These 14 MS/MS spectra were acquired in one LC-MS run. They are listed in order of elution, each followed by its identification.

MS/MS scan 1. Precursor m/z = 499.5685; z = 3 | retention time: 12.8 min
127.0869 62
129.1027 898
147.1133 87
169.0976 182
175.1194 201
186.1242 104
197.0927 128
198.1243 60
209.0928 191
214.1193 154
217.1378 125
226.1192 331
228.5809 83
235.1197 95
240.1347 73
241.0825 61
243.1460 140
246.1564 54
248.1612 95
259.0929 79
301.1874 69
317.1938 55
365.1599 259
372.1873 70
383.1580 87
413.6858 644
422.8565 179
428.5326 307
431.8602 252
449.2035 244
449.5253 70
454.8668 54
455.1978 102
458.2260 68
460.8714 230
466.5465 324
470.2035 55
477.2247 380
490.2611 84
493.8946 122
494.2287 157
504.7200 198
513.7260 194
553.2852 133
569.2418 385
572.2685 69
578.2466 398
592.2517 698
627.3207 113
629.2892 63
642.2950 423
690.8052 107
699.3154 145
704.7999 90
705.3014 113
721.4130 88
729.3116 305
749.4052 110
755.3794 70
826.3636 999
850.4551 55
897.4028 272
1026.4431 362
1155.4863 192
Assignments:
ion	m/z
internal AP	169.0976
y1	175.1194
a2	186.1242
b2-NH3	197.0927
b2	214.1193
internal PH	235.1197
internal EE-H2O	241.0825
internal NK	243.1460
y2	246.1564
internal EE	259.0929
y3	317.1938
y6(2+)	365.1599
internal NKE	372.1873
y7(2+)	413.6858
y11(3+)	428.5326
y8(2+)	449.2035
internal KEEA	458.2260
y12(3+)	466.5465
y4	477.2247
p-NH3(3+)	493.8946
p-NH3(3+)+i	494.2287
y9-H2O(2+)	504.7200
y9(2+)	513.7260
y10-H2O(2+)	569.2418
y10(2+)	578.2466
y5	592.2517
y11(2+)	642.2950
y12-NH3(2+)	690.8052
y12(2+)	699.3154
y6	729.3116
y7	826.3636
y8	897.4028
y9	1026.4431
y10	1155.4863
Interpretation: VNKEEAPHDC[Carbamidomethyl]AAR [0.99]
Matched intensity: 68% | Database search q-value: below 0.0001 | Precursor neutral mass: 1495.684 Da

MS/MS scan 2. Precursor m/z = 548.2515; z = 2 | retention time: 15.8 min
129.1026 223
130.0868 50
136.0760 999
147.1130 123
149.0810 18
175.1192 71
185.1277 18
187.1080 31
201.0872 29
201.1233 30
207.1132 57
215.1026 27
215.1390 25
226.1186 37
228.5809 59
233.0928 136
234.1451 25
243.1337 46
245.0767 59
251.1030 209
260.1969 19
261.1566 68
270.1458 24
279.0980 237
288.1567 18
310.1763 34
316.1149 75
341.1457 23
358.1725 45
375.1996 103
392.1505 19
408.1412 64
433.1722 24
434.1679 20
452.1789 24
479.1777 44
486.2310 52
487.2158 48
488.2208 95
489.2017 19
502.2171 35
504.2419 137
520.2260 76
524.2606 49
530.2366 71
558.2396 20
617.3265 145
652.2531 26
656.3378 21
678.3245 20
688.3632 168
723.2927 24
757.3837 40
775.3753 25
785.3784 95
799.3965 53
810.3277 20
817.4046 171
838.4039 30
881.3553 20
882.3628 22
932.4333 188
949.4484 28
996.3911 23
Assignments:
ion	m/z
y1-H2O	129.1026
y1-NH3	130.0868
immonium Y	136.0760
y1	147.1130
internal AL	185.1277
internal EA	201.0872
internal LE-CO	215.1390
internal LE	243.1337
internal DE	245.0767
a2	251.1030
y2	261.1566
b2	279.0980
internal DEA	316.1149
y3-NH3	358.1725
y3	375.1996
b3	408.1412
b4	479.1777
y4-H2O	486.2310
y4-NH3	487.2158
y4	504.2419
y5	617.3265
y6	688.3632
y7-H2O	799.3965
y7	817.4046
y8	932.4333
Interpretation: YDEALENNK [0.99]
Matched intensity: 70% | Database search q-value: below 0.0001 | Precursor neutral mass: 1094.488 Da

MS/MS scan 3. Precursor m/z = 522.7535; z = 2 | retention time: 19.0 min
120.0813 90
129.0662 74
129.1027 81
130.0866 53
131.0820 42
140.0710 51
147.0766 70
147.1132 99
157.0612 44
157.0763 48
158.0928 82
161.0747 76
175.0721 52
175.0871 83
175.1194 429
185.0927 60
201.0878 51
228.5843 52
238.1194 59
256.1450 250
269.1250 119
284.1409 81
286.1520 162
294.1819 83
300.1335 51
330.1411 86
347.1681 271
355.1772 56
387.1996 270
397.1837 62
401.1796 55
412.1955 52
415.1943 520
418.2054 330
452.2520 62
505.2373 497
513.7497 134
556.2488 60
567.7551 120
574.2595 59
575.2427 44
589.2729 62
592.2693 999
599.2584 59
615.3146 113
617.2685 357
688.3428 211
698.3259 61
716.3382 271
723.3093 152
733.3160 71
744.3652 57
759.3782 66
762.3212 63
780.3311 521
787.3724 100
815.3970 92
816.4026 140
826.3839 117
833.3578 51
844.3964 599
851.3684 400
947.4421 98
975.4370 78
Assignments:
ion	m/z
immonium F	120.0813
y1-H2O	129.1027
y1-NH3	130.0866
y1	147.1132
y2	294.1819
y4	452.2520
p-H2O(2+)	513.7497
b5-H2O	575.2427
y5	615.3146
b7-H2O	733.3160
y6	744.3652
y7	815.3970
Interpretation: QTAEYSAFK [0.90]
Matched intensity: 10% | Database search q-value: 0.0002 | Precursor neutral mass: 1043.492 Da

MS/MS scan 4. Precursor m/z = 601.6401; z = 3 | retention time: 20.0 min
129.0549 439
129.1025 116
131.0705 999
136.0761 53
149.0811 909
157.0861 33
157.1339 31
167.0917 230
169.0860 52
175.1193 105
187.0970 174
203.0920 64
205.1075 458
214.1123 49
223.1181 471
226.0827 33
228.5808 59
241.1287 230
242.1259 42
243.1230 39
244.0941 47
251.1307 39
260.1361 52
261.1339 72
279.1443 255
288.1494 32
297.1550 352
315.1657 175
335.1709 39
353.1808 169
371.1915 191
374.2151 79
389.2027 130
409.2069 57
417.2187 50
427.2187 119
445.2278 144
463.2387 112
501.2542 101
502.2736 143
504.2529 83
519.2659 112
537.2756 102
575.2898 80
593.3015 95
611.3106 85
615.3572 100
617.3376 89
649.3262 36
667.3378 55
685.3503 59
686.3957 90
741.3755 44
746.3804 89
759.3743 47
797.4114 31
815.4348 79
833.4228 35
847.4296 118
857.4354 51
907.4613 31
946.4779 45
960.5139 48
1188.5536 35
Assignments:
ion	m/z
y1	175.1193
y3	374.2151
y4	502.2736
y5	615.3572
y6	686.3957
y7	815.4348
b7	857.4354
y8	946.4779
b10	1188.5536
Interpretation: LKEQQTEMEAIQAQR [0.90]
Matched intensity: 8% | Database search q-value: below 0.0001 | Precursor neutral mass: 1801.898 Da

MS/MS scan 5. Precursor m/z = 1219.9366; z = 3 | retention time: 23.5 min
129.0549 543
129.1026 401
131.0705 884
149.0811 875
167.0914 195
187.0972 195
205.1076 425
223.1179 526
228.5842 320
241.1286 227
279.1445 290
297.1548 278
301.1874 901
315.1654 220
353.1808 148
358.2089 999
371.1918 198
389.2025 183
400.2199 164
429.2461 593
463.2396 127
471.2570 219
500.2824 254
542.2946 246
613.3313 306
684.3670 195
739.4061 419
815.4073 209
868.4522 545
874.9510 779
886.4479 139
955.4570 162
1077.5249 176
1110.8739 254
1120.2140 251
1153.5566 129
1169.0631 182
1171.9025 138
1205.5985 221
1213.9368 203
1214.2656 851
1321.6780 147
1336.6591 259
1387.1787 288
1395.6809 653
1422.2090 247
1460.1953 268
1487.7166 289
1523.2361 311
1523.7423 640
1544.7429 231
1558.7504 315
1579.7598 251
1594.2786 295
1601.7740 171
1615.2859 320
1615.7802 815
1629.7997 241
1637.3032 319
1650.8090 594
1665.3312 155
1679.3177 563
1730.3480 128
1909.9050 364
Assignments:
ion	m/z
y1-H2O	129.1026
internal AAGP	297.1548
y3	301.1874
y4	358.2089
b4	400.2199
y5	429.2461
b5	471.2570
y6	500.2824
b6	542.2946
b7	613.3313
b8	684.3670
y9	739.4061
b9	815.4073
y10	868.4522
y18(2+)	874.9510
b10	886.4479
b20(2+)	955.4570
y36(3+)	1153.5566
b24(2+)	1169.0631
p-H2O(3+)	1213.9368
p-NH3(3+)	1214.2656
y14	1321.6780
b28-NH3(2+)	1387.1787
b28(2+)	1395.6809
y29(2+)	1422.2090
b29(2+)	1460.1953
y30(2+)	1487.7166
y31(2+)	1523.2361
y31(2+)+i	1523.7423
y32(2+)	1558.7504
b32(2+)	1579.7598
y33(2+)	1594.2786
b33(2+)	1615.2859
b33(2+)+i	1615.7802
y34(2+)	1629.7997
b34(2+)	1650.8090
y35(2+)	1665.3312
b35(2+)	1679.3177
b20	1909.9050
Interpretation: KAEAAAAAMATPARPGEAEDAAERPLQDEPAAAAGPGK [0.90]
Matched intensity: 67% | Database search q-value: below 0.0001 | Precursor neutral mass: 3656.788 Da

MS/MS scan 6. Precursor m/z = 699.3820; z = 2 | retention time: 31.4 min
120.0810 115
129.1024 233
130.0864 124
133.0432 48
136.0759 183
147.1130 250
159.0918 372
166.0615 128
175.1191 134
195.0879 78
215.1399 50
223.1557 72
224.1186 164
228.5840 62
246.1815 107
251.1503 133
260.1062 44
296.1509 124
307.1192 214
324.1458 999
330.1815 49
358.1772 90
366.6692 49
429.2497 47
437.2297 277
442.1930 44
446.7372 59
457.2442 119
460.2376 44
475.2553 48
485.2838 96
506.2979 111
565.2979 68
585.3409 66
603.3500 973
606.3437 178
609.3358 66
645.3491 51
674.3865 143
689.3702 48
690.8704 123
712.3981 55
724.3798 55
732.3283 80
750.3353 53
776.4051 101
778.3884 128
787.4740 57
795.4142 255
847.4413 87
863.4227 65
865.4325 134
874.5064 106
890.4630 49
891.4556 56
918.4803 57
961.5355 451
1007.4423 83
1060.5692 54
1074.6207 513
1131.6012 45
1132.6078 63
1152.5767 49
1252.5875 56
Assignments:
ion	m/z
y1-H2O	129.1024
y1-NH3	130.0864
immonium Y	136.0759
y1	147.1130
immonium W	159.0918
internal HL-CO	223.1557
y2	246.1815
internal HL	251.1503
a2	296.1509
b2	324.1458
internal PPY	358.1772
b3	437.2297
b8(2+)	446.7372
internal PPYV	457.2442
y4	506.2979
y5	603.3500
y11(2+)	606.3437
y6	674.3865
p-NH3(2+)	690.8704
b6	724.3798
y7	787.4740
b7	795.4142
y8	874.5064
y9	961.5355
y10	1074.6207
b10	1152.5767
Interpretation: WHLSSLAPPYVK [0.99]
Matched intensity: 68% | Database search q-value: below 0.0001 | Precursor neutral mass: 1396.749 Da

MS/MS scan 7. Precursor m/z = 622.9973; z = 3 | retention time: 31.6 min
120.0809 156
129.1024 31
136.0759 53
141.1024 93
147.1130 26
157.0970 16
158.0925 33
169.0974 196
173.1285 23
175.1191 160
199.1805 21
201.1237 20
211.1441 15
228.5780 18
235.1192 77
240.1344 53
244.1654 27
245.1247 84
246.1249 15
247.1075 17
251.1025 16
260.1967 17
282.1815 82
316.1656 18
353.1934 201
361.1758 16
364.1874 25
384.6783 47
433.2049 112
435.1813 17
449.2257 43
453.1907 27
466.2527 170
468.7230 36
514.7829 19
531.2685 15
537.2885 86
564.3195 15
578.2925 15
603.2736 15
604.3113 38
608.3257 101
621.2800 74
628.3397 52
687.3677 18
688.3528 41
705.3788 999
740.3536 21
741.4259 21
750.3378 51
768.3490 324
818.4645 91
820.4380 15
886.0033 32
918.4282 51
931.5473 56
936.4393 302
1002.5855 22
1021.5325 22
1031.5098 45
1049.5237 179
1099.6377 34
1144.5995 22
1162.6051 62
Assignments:
ion	m/z
immonium F	120.0809
internal PA-CO	141.1024
y1-NH3	158.0925
internal PA	169.0974
y1	175.1191
internal LP	211.1441
b2	235.1192
internal PAA	240.1344
internal PAL	282.1815
internal PAF	316.1656
y7(2+)	353.1934
b7(2+)	384.6783
b8(2+)	433.2049
b4-H2O	435.1813
y4-NH3	449.2257
b4	453.1907
y4	466.2527
b9(2+)	468.7230
internal PAAPGH	531.2685
y5	537.2885
b6-H2O	603.2736
y6	608.3257
b6	621.2800
y7-NH3	688.3528
y7	705.3788
a7	740.3536
b7-H2O	750.3378
b7	768.3490
y8	818.4645
b9-H2O	918.4282
y9	931.5473
b9	936.4393
y10	1002.5855
a10	1021.5325
b10-H2O	1031.5098
b10	1049.5237
y11	1099.6377
b11-H2O	1144.5995
b11	1162.6051
Interpretation: HPSMPAFPALLPAAPGHR [0.99]
Matched intensity: 86% | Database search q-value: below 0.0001 | Precursor neutral mass: 1865.970 Da

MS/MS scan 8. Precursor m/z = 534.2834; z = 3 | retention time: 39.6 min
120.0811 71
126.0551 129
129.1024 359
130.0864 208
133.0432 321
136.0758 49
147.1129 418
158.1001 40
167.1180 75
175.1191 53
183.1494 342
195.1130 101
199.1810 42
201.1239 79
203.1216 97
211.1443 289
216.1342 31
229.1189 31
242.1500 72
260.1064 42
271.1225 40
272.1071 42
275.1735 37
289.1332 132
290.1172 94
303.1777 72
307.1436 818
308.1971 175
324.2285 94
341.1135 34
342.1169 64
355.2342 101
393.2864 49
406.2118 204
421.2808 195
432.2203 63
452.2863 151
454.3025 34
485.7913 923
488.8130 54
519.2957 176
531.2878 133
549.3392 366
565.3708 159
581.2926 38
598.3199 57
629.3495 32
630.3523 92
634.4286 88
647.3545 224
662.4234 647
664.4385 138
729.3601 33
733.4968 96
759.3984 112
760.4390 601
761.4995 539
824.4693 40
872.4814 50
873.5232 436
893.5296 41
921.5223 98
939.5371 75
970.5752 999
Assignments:
ion	m/z
y1	175.1191
b2	242.1500
y2	303.1777
b3	355.2342
y3	432.2203
y4	531.2878
b5-NH3	581.2926
b5	598.3199
y5	630.3523
b6	729.3601
y6	759.3984
y7	872.4814
Interpretation: QILNEMLEVVEQR [0.90]
Matched intensity: 8% | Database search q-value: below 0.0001 | Precursor neutral mass: 1599.828 Da

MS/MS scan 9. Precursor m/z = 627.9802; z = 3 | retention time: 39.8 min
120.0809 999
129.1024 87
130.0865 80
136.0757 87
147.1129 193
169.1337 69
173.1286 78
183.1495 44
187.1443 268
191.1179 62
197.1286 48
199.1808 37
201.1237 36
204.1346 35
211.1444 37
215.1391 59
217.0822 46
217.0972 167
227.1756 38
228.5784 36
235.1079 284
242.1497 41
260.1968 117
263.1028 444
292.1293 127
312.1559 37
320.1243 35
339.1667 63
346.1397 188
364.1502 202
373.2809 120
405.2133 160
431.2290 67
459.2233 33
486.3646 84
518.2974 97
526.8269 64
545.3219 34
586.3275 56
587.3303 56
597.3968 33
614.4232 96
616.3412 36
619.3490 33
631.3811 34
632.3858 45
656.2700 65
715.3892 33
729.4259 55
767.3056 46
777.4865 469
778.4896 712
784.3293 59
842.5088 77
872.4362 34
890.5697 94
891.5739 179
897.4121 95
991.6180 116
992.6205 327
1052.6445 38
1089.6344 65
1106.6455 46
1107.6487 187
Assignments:
ion	m/z
y1-H2O	129.1024
y1-NH3	130.0865
immonium Y	136.0757
y1	147.1129
a2	173.1286
b2	201.1237
y2	204.1346
b3-H2O	312.1559
y5-NH3(2+)	320.1243
y5	656.2700
y6-NH3	767.3056
y6	784.3293
b8	872.4362
y7	897.4121
Interpretation: SLEQLSDVILQC[Carbamidomethyl]YEGK [0.90]
Matched intensity: 12% | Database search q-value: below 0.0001 | Precursor neutral mass: 1880.919 Da
Apparently also in the isolation window: FDTIYQILLK [z=2] - y2 260.1968, b2 263.1028, b3 364.1502, y3 373.2809, y4 486.3646, y5 614.4232, y6 777.4865, y7 890.5697, y8 991.6180, y9 1106.6455

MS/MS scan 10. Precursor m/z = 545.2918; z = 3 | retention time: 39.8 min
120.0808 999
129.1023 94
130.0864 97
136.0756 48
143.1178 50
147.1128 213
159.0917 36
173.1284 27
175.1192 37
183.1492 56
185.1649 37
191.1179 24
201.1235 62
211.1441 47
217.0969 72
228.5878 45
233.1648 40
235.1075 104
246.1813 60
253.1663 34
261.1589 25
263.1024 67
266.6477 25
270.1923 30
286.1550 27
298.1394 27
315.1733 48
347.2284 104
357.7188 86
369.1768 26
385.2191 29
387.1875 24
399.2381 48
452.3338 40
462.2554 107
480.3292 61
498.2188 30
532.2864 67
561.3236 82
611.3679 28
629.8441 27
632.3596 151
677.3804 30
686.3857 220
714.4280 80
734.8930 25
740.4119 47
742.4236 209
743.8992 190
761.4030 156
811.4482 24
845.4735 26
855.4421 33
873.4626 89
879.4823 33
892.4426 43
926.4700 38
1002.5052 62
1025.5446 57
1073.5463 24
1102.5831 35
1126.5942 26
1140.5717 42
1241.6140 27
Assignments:
ion	m/z
immonium F	120.0808
y1-H2O	129.1023
y1-NH3	130.0864
y1	147.1128
internal TV-CO	173.1284
internal PL-CO	183.1492
internal TV	201.1235
internal PL	211.1441
a2	235.1075
y2	246.1813
b2	263.1024
b4(2+)	266.6477
internal LR	270.1923
b5(2+)	315.1733
y3	347.2284
internal DLR	385.2191
internal AVDT	387.1875
y4	462.2554
internal LRPL	480.3292
b4	532.2864
y5	561.3236
y11(2+)	629.8441
y6	632.3596
y12-H2O(2+)	677.3804
y12(2+)	686.3857
a6	714.4280
y13-H2O(2+)	734.8930
b6	742.4236
y13(2+)	743.8992
y7	761.4030
a7	845.4735
b7	873.4626
y8	892.4426
b8	1002.5052
b9	1073.5463
y10	1102.5831
Interpretation: FDLRPLMEAVDTVK [0.99]
Matched intensity: 78% | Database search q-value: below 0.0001 | Precursor neutral mass: 1632.854 Da

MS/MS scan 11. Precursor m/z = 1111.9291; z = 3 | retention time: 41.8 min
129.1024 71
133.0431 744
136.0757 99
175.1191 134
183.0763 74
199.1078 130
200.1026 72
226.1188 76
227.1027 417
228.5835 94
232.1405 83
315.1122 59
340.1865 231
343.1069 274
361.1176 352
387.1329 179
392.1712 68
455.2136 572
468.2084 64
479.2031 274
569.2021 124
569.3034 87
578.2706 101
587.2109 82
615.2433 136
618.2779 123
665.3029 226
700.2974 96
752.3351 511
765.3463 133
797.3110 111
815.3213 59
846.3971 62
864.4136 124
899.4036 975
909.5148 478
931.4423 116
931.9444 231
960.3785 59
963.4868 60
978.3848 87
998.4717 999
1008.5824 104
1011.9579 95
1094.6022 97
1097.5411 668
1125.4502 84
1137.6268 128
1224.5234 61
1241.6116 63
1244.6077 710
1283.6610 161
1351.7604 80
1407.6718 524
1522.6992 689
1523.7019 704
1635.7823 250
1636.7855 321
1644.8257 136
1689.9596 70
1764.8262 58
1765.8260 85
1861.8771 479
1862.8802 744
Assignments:
ion	m/z
immonium Y	136.0757
y1	175.1191
b5	468.2084
b9	846.3971
y8	909.5148
y9	1008.5824
y10	1137.6268
b13	1283.6610
y12	1351.7604
b16	1644.8257
y15	1689.9596
Interpretation: GPSPEPPPSPLQVPTYPQLTLEVPQAPEVLR [0.90]
Matched intensity: 10% | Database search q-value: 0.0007 | Precursor neutral mass: 3332.765 Da
Apparently also in the isolation window: EAC[Carbamidomethyl]PELDYFVVFSSVSC[Carbamidomethyl]GR [z=2] - y2 232.1405, b3 361.1176, y3 392.1712, y4 479.2031, y5 578.2706, b5 587.2109, y6 665.3029, b6 700.2974, y7 752.3351, b7 815.3213, y8 899.4036, b8 978.3848, y9 998.4717, y10 1097.5411, b9 1125.4502, b10 1224.5234, y11 1244.6077, y12 1407.6718, y13 1522.6992, y14 1635.7823, y15 1764.8262, y16 1861.8771

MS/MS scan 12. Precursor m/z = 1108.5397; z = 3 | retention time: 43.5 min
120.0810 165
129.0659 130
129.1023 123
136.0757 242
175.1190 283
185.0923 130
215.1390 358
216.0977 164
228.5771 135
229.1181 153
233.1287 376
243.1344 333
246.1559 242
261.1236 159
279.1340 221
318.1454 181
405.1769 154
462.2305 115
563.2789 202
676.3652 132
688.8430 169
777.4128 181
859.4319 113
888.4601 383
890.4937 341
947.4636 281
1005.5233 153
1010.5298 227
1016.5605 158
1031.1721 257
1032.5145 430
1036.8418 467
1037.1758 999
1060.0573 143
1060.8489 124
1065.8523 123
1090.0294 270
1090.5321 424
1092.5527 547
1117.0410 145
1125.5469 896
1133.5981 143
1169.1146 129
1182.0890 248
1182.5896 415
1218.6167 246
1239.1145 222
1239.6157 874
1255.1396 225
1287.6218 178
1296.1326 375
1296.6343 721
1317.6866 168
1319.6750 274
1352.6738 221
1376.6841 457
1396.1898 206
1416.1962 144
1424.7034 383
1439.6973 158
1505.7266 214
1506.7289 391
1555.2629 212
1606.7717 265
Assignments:
ion	m/z
immonium F	120.0810
b2	129.0659
immonium Y	136.0757
y1	175.1190
internal SP	185.0923
internal LT	215.1390
b3	216.0977
internal DL	229.1181
internal PY-CO	233.1287
y2	246.1559
internal PY	261.1236
internal PYG	318.1454
internal SPYG	405.1769
y4	462.2305
y5	563.2789
y6	676.3652
y12(2+)	688.8430
y7	777.4128
y8	890.4937
y17(2+)	947.4636
y9	1005.5233
y19(2+)	1032.5145
y29(3+)	1036.8418
y29(3+)+i	1037.1758
y30(3+)	1065.8523
y20(2+)	1090.0294
y20(2+)+i	1090.5321
y10	1092.5527
y21-NH3(2+)	1117.0410
y21(2+)	1125.5469
y22(2+)	1182.0890
y22(2+)+i	1182.5896
y23(2+)	1239.1145
y11	1239.6157
y24-NH3(2+)	1287.6218
y24(2+)	1296.1326
y24(2+)+i	1296.6343
y25(2+)	1352.6738
y12	1376.6841
y26(2+)	1396.1898
y27-NH3(2+)	1416.1962
y27(2+)	1424.7034
y13	1505.7266
y14	1606.7717
Interpretation: GASPYGSLNNIADGLSSLTEHFSDLTLTSEAR [0.99]
Matched intensity: 76% | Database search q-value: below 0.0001 | Precursor neutral mass: 3322.597 Da

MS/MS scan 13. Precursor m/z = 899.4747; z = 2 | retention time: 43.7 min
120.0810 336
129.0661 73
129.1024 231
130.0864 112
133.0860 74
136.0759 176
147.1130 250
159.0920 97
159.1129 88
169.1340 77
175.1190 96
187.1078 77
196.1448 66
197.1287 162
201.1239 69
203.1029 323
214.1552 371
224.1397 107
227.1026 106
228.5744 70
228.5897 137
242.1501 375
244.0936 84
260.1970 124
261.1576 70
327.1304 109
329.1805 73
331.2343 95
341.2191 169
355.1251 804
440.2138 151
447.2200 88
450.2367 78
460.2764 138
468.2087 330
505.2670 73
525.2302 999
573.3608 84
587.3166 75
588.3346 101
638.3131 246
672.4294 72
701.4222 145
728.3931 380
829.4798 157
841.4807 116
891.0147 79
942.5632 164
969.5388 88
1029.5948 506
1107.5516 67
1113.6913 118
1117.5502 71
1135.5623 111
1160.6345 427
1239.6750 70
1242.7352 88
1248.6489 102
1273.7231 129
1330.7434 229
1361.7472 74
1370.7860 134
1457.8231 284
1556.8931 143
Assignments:
ion	m/z
y1-H2O	129.1024
y1-NH3	130.0864
y1	147.1130
internal SL	201.1239
internal DQ	244.0936
y2	260.1970
a3	327.1304
internal SLQ	329.1805
y3	331.2343
b3	355.1251
a4	440.2138
y4	460.2764
b4	468.2087
b5	525.2302
y5	588.3346
b6	638.3131
y6	701.4222
y7	829.4798
y8	942.5632
y9	1029.5948
y10	1160.6345
y11	1273.7231
y12	1330.7434
Interpretation: [Gln->pyro-Glu]-QDQLGLMSLQLQEALK [0.99]
Matched intensity: 51% | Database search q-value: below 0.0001 | Precursor neutral mass: 1796.935 Da
Apparently also in the isolation window: QLVSGAETLNLVAEILK [z=2] - b2 242.1501, b3 341.2191, y5 573.3608, y6 672.4294, y10 1113.6913, y11 1242.7352, y13 1370.7860, y14 1457.8231, y15 1556.8931

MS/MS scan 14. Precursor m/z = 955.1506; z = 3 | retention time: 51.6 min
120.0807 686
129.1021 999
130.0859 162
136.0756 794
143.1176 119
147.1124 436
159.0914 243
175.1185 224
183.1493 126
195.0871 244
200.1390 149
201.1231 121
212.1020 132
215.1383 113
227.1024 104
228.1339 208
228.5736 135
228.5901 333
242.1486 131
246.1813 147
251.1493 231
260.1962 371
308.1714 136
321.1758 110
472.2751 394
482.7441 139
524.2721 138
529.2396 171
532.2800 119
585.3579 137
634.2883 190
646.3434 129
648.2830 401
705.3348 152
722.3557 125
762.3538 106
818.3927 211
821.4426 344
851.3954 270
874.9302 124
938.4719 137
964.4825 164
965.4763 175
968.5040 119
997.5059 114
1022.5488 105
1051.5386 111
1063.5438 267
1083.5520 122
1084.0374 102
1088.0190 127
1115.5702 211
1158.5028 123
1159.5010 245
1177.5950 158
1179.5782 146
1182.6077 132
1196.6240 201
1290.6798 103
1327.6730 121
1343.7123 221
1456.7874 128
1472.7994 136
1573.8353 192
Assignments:
ion	m/z
immonium F	120.0807
y1-H2O	129.1021
y1-NH3	130.0859
immonium Y	136.0756
y1	147.1124
a2	183.1493
y2	246.1813
y4	524.2721
b10(2+)	648.2830
b13(2+)	818.3927
y7	821.4426
b14(2+)	874.9302
y8	968.5040
y9	1115.5702
b9	1158.5028
Interpretation: LPEEEHEFFHILNLFFPSIYDVK [0.90]
Matched intensity: 38% | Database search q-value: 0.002 | Precursor neutral mass: 2862.430 Da

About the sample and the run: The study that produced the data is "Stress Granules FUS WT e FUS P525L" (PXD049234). The sample was obtained from Homo sapiens. Cleavage enzyme: trypsin. These are HCD spectra acquired on Orbitrap Exploris 480.